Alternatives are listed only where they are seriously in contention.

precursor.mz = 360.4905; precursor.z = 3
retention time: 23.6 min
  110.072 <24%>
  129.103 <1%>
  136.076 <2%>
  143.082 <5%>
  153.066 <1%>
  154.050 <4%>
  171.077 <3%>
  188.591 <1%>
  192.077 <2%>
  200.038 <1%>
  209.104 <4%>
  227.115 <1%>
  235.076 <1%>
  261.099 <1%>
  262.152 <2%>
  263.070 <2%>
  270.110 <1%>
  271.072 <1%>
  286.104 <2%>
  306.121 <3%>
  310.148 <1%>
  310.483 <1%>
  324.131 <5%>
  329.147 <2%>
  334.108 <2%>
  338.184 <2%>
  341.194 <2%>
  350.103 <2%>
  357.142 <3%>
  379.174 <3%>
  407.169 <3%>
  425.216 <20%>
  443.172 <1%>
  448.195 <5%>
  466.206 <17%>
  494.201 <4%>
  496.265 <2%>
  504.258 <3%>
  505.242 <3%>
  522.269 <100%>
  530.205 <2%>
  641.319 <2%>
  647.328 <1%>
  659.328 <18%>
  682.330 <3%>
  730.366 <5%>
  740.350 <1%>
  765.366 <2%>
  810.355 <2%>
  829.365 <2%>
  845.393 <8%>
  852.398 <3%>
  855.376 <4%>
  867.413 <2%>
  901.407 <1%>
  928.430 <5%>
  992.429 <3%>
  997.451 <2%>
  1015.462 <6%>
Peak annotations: y2 = 338.184 | y3 = 425.216 | y4 = 522.269 | y5 = 659.328 | y6 = 730.366 | y7 = 845.393 | y8 = 992.429 | b2 = 235.076 | b3 = 350.103 | y4-H2O = 504.258 | y4-NH3 = 505.242 | y5-H2O = 641.319 | y8-CH4SO = 928.430 | b2-CH4SO = 171.077 | b3-CH4SO = 286.104 | b4-CH4SO = 357.142 | b5-CH4SO = 494.201 | internal AH = 209.104 | internal M[+15.9949]D = 263.070 | internal DAH = 324.131 | internal M[+15.9949]DA = 334.108 | internal PSR = 341.194 | immonium H = 110.072 | immonium Y = 136.076
First choice: SM[+15.9949]DAHPSRY
How sure: 99%
PTMs: oxidation on M2
Calculated monoisotopic mass: 1078.4502 Da
Precursor error: -0.5 ppm
Share of listed intensity explained: 71%

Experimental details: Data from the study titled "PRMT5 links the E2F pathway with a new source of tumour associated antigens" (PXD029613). Taxon: Homo sapiens. Sample conditions: strain: HCT116; material: colon cancer cells. There was no protease digestion in this experiment. Spectra were acquired on Orbitrap Fusion Lumos.